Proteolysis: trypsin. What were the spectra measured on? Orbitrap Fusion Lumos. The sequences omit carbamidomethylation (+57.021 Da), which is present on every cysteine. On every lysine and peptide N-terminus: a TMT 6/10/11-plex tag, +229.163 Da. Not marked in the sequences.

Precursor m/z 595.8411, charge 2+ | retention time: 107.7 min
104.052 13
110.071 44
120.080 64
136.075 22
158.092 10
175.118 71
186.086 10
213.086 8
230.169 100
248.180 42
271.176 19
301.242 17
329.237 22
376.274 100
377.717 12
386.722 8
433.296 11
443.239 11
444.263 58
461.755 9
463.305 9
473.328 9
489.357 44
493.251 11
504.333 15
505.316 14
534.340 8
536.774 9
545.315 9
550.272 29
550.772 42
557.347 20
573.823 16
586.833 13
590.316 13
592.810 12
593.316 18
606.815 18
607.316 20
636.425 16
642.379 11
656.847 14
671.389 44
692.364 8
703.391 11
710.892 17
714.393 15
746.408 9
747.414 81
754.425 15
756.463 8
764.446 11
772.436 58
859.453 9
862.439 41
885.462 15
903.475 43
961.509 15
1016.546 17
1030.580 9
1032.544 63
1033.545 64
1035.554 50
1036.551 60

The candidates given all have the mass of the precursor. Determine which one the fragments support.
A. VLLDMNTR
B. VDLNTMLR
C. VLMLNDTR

Which one? B, VDLNTMLR.

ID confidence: 99%
Annotated peaks:
  104.052 imm. M
  158.092 y1-NH3
  175.118 y1
  230.169 tag ion
  271.176 y2-NH3
  301.242 a1
  329.237 b1
  444.263 b2
  557.347 b3
  586.833 precursor-H2O^2+
  671.389 b4
  747.414 y6
  754.425 b5-H2O
  772.436 b5
  862.439 y7
  885.462 b6-H2O
  903.475 b6